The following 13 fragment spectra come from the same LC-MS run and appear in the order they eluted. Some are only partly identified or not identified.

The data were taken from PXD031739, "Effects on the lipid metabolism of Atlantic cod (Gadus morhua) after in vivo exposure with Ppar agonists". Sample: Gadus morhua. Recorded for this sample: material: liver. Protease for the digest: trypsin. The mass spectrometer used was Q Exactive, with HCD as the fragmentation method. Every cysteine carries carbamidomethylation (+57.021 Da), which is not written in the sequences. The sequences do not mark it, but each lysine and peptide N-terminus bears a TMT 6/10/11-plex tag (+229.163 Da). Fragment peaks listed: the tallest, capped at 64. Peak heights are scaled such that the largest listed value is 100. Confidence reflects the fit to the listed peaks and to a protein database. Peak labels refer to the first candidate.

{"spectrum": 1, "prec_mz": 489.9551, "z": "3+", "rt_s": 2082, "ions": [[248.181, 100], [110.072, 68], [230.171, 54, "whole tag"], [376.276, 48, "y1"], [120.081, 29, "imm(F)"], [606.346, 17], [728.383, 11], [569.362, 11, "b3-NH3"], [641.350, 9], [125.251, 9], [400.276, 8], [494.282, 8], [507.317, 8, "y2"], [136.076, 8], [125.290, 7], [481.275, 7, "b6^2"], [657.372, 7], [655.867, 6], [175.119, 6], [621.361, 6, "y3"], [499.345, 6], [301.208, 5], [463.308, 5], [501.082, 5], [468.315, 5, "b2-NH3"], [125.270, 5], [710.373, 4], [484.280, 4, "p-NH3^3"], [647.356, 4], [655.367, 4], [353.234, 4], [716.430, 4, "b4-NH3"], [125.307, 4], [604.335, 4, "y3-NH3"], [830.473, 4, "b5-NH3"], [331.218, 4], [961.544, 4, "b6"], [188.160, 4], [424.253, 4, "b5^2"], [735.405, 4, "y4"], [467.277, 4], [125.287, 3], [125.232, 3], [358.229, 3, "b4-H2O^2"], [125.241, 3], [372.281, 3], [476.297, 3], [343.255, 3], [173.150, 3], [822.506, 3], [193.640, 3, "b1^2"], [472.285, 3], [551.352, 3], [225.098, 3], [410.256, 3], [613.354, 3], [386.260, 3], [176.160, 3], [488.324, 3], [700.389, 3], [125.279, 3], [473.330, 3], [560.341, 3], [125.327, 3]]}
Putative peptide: RVTFNNMK, 80%

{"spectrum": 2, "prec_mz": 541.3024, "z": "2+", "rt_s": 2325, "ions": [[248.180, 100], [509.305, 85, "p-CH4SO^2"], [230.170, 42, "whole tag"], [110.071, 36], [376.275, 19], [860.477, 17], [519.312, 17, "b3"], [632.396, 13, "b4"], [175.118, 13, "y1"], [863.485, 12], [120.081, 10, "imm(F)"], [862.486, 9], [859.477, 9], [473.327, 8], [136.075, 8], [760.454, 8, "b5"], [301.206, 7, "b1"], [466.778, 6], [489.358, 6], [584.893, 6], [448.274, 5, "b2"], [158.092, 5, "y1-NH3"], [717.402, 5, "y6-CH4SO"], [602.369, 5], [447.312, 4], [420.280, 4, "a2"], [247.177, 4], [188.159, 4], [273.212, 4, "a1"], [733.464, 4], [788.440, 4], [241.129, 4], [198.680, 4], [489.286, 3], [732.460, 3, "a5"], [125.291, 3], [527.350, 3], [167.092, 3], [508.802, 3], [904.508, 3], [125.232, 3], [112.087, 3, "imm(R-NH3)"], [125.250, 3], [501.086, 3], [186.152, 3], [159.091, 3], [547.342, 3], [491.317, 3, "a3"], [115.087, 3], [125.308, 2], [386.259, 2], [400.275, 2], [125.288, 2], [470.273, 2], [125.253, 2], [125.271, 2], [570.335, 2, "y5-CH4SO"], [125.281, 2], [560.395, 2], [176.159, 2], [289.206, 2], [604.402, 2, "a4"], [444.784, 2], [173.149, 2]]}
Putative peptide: AFALQM[Oxidation]R, 80%

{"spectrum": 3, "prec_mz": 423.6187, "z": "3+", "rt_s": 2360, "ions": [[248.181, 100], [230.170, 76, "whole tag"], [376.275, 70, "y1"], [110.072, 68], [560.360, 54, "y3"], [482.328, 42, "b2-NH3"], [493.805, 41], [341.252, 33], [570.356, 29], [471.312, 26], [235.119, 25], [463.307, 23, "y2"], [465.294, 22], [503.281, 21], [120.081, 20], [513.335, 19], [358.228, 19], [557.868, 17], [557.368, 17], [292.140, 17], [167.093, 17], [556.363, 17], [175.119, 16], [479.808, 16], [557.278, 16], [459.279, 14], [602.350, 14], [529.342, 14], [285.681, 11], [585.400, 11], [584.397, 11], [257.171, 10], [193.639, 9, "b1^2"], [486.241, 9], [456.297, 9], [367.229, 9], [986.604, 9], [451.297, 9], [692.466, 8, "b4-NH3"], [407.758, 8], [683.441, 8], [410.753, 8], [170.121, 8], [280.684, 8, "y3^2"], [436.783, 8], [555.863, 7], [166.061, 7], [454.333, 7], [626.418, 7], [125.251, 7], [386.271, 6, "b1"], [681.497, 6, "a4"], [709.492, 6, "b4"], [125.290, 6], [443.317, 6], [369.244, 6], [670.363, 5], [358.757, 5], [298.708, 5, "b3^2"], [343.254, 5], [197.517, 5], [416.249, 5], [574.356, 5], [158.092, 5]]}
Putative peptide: RLPLPSK, 35% or RIPLPSK, 35%
I/L variants: identical fragment masses.
Another precursor seems to contribute: WSVLASHSR (3+, m/z 424.57): y1 175.12, y4 486.24, b2 503.28, y5 557.28, b3 602.35, y6 670.36

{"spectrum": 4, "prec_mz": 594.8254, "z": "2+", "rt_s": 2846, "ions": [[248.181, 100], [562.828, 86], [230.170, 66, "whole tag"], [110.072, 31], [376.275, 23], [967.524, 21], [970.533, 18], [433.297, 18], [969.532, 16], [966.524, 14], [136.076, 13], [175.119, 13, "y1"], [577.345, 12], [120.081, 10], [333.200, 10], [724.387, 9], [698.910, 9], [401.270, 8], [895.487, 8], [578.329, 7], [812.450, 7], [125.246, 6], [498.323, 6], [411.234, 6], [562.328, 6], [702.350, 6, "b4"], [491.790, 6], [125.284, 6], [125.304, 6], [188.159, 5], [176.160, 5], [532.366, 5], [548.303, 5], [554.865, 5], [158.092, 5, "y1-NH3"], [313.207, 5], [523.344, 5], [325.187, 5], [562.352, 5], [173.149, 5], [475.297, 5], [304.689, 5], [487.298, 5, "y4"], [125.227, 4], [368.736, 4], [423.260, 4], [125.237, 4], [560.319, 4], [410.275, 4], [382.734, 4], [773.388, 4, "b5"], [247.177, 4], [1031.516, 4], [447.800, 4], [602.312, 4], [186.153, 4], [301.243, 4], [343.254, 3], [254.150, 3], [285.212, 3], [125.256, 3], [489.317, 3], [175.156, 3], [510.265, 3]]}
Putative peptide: DLEDALQR, 30%

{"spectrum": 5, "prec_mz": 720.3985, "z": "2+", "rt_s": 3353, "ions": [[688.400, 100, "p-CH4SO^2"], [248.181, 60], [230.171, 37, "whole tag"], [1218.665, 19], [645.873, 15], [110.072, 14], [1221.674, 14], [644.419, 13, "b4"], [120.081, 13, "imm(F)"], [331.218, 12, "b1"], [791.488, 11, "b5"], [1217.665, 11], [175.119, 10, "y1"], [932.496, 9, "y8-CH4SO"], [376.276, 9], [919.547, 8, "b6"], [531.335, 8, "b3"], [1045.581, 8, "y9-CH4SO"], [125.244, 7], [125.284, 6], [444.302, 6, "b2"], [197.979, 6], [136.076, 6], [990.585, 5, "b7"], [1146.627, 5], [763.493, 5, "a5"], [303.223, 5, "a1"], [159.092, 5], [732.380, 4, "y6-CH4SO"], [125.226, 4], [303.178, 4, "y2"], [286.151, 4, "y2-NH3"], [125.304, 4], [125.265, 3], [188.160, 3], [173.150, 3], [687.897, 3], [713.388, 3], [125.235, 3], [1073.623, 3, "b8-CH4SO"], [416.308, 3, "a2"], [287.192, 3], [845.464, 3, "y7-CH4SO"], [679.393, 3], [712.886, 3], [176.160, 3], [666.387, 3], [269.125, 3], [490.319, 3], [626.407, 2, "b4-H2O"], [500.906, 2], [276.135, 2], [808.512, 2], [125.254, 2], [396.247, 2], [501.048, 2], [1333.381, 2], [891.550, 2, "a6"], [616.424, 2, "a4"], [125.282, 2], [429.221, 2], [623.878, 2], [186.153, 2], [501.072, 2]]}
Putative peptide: TISLFQAM[Oxidation]QR, 99%
Elemental formula: C60[13C]4H107N16[15N]O18S

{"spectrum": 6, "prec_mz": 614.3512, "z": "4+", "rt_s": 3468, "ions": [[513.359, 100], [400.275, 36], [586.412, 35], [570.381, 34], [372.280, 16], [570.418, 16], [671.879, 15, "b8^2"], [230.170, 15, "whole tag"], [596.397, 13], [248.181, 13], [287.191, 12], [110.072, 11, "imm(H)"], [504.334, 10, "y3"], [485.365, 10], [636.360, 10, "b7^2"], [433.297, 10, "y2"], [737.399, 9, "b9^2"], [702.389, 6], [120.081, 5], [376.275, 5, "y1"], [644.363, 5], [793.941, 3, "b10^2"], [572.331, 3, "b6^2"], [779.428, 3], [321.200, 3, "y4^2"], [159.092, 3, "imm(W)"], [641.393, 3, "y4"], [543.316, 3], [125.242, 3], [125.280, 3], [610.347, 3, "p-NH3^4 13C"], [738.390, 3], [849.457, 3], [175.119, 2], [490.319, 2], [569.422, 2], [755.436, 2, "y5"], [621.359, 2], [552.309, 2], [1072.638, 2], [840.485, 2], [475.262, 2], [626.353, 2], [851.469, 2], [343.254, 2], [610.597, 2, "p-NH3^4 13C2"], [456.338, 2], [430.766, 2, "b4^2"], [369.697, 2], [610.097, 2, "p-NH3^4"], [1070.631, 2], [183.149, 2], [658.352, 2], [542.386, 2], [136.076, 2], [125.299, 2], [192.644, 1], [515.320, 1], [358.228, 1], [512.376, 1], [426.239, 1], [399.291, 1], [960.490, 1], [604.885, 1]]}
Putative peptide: KGESPWQAMLLNHAGK, 99%
Elemental formula: C102[13C]12H183N26[15N]3O28S

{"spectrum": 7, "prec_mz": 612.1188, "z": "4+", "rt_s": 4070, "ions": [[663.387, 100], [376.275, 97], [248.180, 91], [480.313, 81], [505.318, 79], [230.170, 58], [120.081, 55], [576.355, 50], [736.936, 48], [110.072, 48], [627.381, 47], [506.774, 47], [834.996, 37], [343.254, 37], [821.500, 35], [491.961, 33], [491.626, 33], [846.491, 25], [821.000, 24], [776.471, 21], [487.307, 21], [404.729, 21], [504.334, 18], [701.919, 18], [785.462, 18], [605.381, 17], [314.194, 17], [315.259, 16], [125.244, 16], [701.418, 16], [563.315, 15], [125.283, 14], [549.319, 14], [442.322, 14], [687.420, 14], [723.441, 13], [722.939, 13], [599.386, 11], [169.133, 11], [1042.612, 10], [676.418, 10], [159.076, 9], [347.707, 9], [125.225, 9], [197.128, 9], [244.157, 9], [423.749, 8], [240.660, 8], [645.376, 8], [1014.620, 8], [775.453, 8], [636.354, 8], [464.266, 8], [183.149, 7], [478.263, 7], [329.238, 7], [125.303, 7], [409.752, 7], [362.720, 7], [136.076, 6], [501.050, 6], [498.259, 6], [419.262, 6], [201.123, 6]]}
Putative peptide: unassigned

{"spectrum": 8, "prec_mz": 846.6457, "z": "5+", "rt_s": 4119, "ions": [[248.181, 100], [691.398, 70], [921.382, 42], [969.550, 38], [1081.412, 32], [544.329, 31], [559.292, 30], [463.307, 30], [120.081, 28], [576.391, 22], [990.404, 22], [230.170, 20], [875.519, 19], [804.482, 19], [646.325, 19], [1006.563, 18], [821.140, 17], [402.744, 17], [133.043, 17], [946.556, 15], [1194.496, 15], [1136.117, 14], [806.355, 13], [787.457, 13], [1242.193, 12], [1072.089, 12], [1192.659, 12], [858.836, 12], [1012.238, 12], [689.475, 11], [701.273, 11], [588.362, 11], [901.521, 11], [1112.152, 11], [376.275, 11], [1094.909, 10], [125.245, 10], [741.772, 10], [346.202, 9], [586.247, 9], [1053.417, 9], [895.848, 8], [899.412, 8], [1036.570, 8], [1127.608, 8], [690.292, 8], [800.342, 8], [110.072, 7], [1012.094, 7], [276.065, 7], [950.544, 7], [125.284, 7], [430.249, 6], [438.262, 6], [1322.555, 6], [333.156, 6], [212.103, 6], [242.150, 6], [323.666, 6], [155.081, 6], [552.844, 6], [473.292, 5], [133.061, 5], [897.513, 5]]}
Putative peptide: not identified

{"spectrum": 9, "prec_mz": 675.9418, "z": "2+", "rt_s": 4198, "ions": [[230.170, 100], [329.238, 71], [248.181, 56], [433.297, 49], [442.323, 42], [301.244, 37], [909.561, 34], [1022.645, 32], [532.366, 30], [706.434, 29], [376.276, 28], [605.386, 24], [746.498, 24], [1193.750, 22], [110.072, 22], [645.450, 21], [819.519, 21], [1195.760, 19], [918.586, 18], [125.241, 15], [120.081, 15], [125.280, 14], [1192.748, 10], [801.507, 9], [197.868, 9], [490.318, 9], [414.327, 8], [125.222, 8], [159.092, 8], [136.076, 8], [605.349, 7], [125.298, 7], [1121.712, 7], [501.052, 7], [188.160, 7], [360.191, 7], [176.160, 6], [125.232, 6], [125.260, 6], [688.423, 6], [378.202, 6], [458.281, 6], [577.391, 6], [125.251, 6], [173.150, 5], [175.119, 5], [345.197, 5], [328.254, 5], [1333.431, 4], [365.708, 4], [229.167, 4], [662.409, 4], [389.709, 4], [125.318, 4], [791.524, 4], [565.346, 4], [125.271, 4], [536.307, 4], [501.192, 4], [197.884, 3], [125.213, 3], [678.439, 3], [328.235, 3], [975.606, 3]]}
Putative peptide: unassigned

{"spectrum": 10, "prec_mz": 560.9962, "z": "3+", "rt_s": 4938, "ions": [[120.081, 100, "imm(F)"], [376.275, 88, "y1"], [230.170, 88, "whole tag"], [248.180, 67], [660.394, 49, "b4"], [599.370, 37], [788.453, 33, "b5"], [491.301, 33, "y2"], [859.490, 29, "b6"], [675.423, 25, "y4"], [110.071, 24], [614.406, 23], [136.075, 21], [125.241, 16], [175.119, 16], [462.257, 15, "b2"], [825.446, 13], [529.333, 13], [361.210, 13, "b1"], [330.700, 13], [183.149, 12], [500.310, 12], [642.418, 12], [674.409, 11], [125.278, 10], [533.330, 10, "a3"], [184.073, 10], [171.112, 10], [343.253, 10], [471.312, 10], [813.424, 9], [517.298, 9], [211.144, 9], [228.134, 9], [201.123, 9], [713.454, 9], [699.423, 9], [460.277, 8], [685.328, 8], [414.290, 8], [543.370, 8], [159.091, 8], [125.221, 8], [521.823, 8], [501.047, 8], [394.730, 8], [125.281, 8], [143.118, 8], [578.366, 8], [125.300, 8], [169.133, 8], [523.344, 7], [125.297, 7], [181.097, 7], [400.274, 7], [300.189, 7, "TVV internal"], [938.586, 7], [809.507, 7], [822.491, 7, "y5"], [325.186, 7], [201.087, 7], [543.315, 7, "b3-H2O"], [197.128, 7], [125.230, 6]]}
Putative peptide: MTVVQAFLADK, 98%
Elemental formula: C71[13C]8H131N15[15N]2O20S

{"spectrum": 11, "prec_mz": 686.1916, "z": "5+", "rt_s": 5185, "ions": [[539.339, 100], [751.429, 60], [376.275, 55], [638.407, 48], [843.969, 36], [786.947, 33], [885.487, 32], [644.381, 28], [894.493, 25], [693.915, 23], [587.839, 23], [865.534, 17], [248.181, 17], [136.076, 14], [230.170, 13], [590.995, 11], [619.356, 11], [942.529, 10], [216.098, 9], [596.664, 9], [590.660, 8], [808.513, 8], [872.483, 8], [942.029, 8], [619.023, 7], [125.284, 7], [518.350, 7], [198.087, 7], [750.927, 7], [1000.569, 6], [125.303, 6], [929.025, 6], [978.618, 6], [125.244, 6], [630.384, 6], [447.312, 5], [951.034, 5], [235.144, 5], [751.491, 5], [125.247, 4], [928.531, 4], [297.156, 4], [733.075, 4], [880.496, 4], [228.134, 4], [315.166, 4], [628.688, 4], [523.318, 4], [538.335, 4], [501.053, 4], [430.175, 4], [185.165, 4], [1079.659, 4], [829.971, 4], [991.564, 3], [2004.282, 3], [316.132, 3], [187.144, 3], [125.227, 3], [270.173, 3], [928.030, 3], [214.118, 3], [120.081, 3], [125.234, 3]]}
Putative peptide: unidentified

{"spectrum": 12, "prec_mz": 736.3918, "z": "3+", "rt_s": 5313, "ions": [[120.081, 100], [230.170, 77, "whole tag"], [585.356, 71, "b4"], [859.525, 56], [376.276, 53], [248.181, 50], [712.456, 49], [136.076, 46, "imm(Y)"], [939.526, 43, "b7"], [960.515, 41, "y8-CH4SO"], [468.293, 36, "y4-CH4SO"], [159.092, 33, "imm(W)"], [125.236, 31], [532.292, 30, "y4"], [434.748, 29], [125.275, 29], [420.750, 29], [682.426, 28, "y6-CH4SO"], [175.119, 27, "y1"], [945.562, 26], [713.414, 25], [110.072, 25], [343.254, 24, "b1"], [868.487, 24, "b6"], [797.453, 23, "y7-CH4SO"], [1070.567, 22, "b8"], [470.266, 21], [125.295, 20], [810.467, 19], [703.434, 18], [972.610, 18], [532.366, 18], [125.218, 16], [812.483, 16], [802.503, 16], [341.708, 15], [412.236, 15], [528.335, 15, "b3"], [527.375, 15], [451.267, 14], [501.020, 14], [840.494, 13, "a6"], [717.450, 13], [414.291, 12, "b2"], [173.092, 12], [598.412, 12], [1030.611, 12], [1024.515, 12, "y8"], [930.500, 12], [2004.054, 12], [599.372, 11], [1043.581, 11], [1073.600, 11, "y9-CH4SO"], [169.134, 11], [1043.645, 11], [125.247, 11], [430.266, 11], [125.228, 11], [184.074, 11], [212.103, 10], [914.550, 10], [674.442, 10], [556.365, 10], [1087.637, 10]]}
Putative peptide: IANGPWAMLYDTIPM[Oxidation]IR, 99%
Elemental formula: C98[13C]4H160N23[15N]O26S2

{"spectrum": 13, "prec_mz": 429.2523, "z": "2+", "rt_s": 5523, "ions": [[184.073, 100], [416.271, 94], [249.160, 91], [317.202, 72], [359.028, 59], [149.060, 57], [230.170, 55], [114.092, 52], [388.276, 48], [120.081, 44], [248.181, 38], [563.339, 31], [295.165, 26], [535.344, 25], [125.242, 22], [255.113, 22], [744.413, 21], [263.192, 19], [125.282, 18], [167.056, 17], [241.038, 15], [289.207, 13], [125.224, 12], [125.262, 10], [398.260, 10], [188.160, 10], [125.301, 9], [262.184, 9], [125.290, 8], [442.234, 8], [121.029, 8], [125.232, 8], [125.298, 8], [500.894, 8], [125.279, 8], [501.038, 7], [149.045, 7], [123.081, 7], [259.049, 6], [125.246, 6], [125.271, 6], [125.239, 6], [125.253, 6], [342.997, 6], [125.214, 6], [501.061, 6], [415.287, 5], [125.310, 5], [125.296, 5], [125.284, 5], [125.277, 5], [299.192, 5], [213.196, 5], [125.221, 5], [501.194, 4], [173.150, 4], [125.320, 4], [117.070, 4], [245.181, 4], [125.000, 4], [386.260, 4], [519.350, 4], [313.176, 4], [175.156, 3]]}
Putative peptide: no reliable match